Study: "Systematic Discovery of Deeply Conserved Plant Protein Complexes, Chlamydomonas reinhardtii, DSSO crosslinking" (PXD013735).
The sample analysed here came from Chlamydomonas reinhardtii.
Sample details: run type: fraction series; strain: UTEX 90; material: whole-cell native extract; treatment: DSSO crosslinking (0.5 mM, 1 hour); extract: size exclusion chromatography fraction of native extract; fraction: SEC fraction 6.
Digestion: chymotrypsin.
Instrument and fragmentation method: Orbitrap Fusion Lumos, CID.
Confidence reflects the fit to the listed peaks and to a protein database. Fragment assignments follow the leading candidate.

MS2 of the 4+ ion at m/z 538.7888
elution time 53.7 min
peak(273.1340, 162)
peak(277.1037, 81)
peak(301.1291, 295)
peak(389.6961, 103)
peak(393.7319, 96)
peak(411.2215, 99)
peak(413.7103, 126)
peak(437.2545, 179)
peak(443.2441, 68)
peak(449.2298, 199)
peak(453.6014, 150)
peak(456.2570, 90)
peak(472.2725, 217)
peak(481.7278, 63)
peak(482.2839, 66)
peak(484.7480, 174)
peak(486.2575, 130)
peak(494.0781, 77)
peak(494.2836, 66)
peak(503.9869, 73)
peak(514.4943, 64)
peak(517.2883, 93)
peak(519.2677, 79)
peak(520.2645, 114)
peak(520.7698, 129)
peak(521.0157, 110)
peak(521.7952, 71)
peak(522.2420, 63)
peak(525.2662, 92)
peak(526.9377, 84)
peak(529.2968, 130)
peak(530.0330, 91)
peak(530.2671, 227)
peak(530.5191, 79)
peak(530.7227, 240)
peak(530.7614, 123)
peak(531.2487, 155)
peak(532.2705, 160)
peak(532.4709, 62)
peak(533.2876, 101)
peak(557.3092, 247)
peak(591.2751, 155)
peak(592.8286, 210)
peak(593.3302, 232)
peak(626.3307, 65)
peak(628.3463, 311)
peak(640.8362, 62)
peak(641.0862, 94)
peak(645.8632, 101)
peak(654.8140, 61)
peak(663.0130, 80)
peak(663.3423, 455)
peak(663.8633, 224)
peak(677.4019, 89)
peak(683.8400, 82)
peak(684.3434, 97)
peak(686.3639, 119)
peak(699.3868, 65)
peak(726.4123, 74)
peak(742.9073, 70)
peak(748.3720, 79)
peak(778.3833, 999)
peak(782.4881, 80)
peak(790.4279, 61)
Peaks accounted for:
y7++ 393.7319
b10++ 413.7103
b11++ 449.2298
y9-NH3++ 456.2570
b12++ 484.7480
b6-H2O 494.2836
b13++ 520.2645
b13++ M+1 520.7698
y10++ 521.7952
y11++ 557.3092
y12++ 592.8286
y12++ M+1 593.3302
y13++ 628.3463
y14++ 663.8633
b17++ 683.8400
b8 684.3434
y15++ 699.3868
Peptide call: VARGGAGDAAAAAANAAAERAARL, strong
Modifications: none | Calculated mass: 2151.1257 Da | Precursor error: +0.2 ppm | Explained intensity: 28% | Bond coverage: 8 of 23 | Protein match: Ubiquitin-like domain-containing protein (CHLRE_03g205650v5, A0A2K3DZ26) | Residues: 80-103 | Taxon: Chlamydomonas reinhardtii | Neutral mass: 2151.126 Da | Stretches of unproven order: V1-D8, N15-A17, A18-L24